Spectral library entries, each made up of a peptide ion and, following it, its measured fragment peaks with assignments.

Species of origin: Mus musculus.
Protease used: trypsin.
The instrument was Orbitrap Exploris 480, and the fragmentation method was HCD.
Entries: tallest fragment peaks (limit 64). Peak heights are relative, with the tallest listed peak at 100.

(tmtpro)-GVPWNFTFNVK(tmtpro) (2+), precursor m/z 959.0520
110.072, 10
120.081, 7 = Imm-F
125.072, 3
159.092, 3 = Imm-W
175.119, 4
179.170, 4
230.171, 12
232.178, 8
233.181, 15
256.145, 8 = int PW-CO
262.119, 5 = int NF
284.140, 14 = int PW
301.130, 3 = int WN
305.215, 22 = cleaved tag
334.242, 3 = a1
345.157, 4 = int NFT-H2O
361.232, 5
362.236, 78 = b1
363.167, 5 = int NFT
388.289, 9
398.183, 25 = int PWN
418.300, 3
432.308, 3
433.310, 60 = a2
442.274, 3
451.321, 57 = y1
460.302, 7
461.306, 100 = b2
508.343, 3
517.258, 7
545.253, 11 = int PWNF
550.391, 23 = y2
579.381, 3
628.290, 7
646.301, 5 = int PWNFT
647.407, 4 = y3-NH3
664.435, 27 = y3
716.446, 8 = a4
744.439, 9 = b4
760.492, 3
775.360, 5
793.372, 4 = int PWNFTF
811.504, 21 = y4
830.490, 3 = a5
858.484, 17 = b5
890.386, 4
907.414, 6
912.552, 16 = y5
977.559, 4 = a6
989.453, 3
1005.551, 10 = b6
1006.481, 7
1059.621, 12 = y6
1106.598, 7 = b7
1173.664, 7 = y7
1295.653, 3
1296.661, 3
1367.710, 7 = b9
1438.785, 3 = y9-H2O
1439.773, 5 = y9-NH3
1456.796, 18 = y9
1466.778, 4 = b10
1755.960, 7
1756.960, 9
Confidence in the match: high, 99%

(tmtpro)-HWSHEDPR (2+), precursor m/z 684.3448
110.072, 2 = Imm-H
112.087, 2 = Imm-R-NH3
115.087, 2
140.082, 3
157.109, 1 = y1-H2O
158.093, 2 = y1-NH3
175.119, 26 = y1
212.140, 1
213.124, 1
225.099, 1 = int SH
230.171, 2
254.162, 4 = y2-H2O
255.146, 7 = y2-NH3
272.172, 100 = y2
305.214, 2 = cleaved tag
382.136, 2 = int HED
414.279, 6 = a1
442.274, 12 = b1
469.169, 2 = int SHED
600.359, 3 = a2
628.354, 4 = b2
655.249, 2
697.376, 2 = b3-H2O
715.387, 3 = b3
792.308, 1
824.452, 1 = a4
852.446, 2 = b4
935.381, 1
939.390, 1
940.393, 1
941.397, 2
981.490, 2 = b5
1096.516, 9 = b6
1206.545, 1
1207.544, 1
1211.558, 1
1212.561, 2
Confidence in the match: high, 99%

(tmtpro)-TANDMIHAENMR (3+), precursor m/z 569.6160
104.054, 25 = Imm-M
110.072, 82 = Imm-H
112.088, 4 = Imm-R-NH3
115.087, 2
158.093, 6 = y1-NH3
159.076, 3
166.062, 4
175.119, 28 = y1
181.109, 7 = int HA-CO
201.088, 2 = int AE
209.104, 18 = int HA
230.077, 5 = int ND
230.149, 2
230.171, 3
251.151, 6 = int IH
284.088, 4
289.133, 5 = y2-NH3
290.146, 5
301.115, 4 = int AND
304.162, 3
305.214, 6 = cleaved tag
306.160, 4 = y2
315.130, 7 = int AEN
320.136, 6 = int HAE-H2O
338.147, 3 = int HAE
353.690, 4
370.171, 3 = y6-H2O(2+)
379.175, 29 = y6(2+)
386.150, 3
403.177, 7 = y3-NH3
406.262, 13 = b1
420.203, 17 = y3
451.322, 3
452.190, 5 = int HAEN
468.279, 5
477.300, 15 = b2
505.238, 4
531.237, 2 = y4-H2O
549.247, 23 = y4
563.350, 2 = a3
583.230, 5
591.345, 11 = b3
603.257, 2 = y5-NH3
620.284, 71 = y5
689.346, 2 = b4-NH3
697.310, 2
705.369, 7
706.373, 100 = b4
740.317, 9 = y6-NH3
757.343, 72 = y6
809.418, 6 = a5
837.414, 35 = b5
870.428, 18 = y7
922.503, 5 = a6
950.498, 12 = b6
976.504, 3
977.503, 4
980.504, 3
981.509, 3
982.509, 5
1001.469, 7 = y8
1116.497, 6 = y9
1230.539, 4 = y10
1301.573, 5 = y11
Confidence in the match: high, 99%